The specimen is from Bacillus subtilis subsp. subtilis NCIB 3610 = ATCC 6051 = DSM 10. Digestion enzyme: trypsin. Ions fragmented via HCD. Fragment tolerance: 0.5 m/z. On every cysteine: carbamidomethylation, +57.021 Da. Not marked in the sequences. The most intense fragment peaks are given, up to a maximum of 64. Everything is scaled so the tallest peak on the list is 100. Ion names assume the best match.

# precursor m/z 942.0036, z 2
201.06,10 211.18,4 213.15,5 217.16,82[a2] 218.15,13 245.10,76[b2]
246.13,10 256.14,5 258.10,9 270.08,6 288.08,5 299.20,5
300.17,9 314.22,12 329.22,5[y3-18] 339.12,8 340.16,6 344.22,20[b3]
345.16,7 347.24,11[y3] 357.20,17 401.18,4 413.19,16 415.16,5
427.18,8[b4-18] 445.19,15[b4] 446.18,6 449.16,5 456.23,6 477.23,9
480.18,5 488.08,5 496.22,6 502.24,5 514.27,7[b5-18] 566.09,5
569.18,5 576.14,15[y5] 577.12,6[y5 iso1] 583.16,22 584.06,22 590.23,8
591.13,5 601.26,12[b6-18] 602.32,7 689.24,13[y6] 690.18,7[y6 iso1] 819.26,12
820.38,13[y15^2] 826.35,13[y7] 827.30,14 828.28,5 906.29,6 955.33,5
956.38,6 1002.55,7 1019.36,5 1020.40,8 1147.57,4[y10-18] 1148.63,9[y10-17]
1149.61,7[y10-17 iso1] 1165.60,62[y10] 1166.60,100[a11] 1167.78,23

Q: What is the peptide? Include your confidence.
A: MIVTSSVPLEHLNDSLK
Confidence in the match: 99%

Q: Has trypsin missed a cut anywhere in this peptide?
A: No.

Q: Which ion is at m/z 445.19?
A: The ion observed at m/z 445.19 is b4. It represents the first 4 residues (MIVT), charge 1+.

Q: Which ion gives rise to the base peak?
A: m/z 1166.60 is a11: the first 11 residues (MIVTSSVPLEH), charge 1+, minus CO.